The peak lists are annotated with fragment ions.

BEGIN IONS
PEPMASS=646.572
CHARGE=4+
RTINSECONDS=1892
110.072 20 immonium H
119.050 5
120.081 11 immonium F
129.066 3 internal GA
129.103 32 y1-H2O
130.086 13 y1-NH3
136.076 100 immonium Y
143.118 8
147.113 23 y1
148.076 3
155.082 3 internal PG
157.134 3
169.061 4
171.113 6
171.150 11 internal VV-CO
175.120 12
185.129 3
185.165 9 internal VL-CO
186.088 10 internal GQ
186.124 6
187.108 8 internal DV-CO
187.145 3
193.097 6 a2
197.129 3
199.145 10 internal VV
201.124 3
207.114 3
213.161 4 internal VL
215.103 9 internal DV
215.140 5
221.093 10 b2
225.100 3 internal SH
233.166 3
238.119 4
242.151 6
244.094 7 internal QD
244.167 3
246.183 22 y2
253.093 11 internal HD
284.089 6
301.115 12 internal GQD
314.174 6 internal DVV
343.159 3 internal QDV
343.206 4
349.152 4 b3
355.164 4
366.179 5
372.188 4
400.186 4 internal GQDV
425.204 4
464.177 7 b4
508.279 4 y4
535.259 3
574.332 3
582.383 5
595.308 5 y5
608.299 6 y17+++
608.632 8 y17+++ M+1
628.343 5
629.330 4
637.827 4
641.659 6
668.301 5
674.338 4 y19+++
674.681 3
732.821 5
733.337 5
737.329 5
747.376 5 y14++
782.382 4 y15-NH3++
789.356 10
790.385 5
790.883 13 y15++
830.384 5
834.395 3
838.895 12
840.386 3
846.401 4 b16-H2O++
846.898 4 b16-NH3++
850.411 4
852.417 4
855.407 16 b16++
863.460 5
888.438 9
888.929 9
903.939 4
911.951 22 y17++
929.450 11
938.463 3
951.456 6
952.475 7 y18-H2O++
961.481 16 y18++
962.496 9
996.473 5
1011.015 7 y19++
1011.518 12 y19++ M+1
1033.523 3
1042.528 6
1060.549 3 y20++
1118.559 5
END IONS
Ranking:
* YGQDVVVLESHDRPGGAAHSFDVK, very strong
Formula: C113H171N33O37
Backbone bonds with an ion: 13 of 23

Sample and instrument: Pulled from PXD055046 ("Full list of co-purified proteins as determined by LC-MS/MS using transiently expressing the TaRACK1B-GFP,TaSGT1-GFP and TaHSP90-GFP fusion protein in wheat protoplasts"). Taxonomy: Triticum aestivum. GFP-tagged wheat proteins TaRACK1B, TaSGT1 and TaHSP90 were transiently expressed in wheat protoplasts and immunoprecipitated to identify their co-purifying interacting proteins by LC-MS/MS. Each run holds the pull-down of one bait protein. Experimental condition: material: protoplasts; genotype: transient expression of TaSGT1-GFP; treatment: bait TaSGT1-GFP; time: 16 h after transfection; extract: immunoprecipitation eluate. Proteolysis was carried out with trypsin. The data were collected using HCD fragmentation.